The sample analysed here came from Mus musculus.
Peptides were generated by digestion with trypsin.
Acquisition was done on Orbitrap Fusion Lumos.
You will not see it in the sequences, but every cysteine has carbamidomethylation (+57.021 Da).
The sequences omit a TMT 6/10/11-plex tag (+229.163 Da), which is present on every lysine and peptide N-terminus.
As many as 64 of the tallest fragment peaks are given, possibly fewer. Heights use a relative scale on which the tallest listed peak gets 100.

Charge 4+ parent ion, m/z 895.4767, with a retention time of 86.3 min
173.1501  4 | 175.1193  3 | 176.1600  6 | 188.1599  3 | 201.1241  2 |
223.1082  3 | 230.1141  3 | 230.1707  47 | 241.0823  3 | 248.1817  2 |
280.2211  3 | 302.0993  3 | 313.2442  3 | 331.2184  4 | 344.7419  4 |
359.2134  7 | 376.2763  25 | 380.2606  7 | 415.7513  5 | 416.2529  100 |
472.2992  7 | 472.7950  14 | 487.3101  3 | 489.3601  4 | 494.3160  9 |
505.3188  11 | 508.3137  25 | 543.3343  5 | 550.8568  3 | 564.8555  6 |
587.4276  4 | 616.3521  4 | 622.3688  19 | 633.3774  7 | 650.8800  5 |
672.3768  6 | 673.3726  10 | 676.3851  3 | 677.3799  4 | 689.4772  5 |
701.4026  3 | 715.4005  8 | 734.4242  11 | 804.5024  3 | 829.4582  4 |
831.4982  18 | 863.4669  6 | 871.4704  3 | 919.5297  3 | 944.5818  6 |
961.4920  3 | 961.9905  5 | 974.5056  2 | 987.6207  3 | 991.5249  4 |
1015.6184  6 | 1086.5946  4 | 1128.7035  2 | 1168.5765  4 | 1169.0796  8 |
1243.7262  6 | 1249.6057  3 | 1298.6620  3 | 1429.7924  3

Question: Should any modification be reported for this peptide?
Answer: Yes, deamidation on N7.

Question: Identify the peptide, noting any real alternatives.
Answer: KEDIAIN(+0.98)GEVEGKEEEEQETQEK, 0.99

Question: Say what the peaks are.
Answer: 376.28 y1; 505.32 y2; 633.38 y3; 734.42 y4; 863.47 y5; 991.52 y6; 1249.61 y8; 961.49 y12²⁺; 1168.58 y16²⁺; 587.43 b1; 831.50 b3; 416.25 b3²⁺; 944.58 b4; 472.80 b4²⁺; 1015.62 b5; 508.31 b5²⁺; 1128.70 b6; 564.86 b6²⁺; 1243.73 b7; 622.37 b7²⁺; 650.88 b8²⁺; 1429.79 b9; 715.40 b9²⁺; 829.46 b11²⁺; 487.31 y2-H2O; 616.35 y3-NH3; 974.51 y6-NH3; 987.62 a5; 230.11 int. TQ; 302.10 int. N(+0.98)GE; 673.37 int. EGKE; 230.17 tag ion; 961.99 y12²⁺ M+1; 1169.08 y16²⁺ M+1

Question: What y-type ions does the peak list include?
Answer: y1, y2, y3, y4, y5, y6, y8, y12 and y16.

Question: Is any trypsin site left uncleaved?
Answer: 2 missed: after K1 and K13.

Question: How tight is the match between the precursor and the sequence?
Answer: Theory gives m/z 895.4737; the error is then +3.3 ppm.

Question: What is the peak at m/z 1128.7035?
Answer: The peak at m/z 1128.7035 is assigned to b6, which represents the first 6 residues (KEDIAI), charge 1+.